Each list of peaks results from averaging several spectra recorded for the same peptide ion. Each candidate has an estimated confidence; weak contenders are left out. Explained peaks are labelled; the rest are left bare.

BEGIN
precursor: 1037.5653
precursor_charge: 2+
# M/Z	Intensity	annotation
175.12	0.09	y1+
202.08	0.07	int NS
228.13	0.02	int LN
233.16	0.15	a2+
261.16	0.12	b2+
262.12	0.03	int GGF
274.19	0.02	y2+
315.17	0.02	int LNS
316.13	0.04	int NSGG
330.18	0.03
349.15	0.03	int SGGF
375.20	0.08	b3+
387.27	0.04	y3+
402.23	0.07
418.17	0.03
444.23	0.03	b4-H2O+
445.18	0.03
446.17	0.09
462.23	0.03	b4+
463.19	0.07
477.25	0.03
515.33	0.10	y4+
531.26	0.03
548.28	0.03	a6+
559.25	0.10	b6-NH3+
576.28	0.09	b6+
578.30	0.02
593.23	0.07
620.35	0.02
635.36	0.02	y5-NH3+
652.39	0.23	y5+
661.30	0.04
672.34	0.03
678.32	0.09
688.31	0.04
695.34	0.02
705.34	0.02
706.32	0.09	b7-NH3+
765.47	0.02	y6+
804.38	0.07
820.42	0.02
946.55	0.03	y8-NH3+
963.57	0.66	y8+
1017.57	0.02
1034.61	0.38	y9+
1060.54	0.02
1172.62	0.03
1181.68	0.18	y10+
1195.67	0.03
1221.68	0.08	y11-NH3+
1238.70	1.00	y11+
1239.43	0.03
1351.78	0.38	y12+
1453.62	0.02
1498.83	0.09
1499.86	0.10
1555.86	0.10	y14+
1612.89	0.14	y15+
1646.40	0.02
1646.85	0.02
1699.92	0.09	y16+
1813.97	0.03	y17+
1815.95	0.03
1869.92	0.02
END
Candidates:
  FLNSGGFIGFAPTIHQIVR (99%)
Theoretical neutral mass: 2073.1160 Da | Intensity explained: 78% | Protein: Multifunctional procollagen lysine hydroxylase and glycosyltransferase LH3 (Plod3, Q9R0E1) | Protein positions: 166-184 | Protein's organism: Mus musculus

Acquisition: This one is from Mus musculus. The data were collected using HCD fragmentation.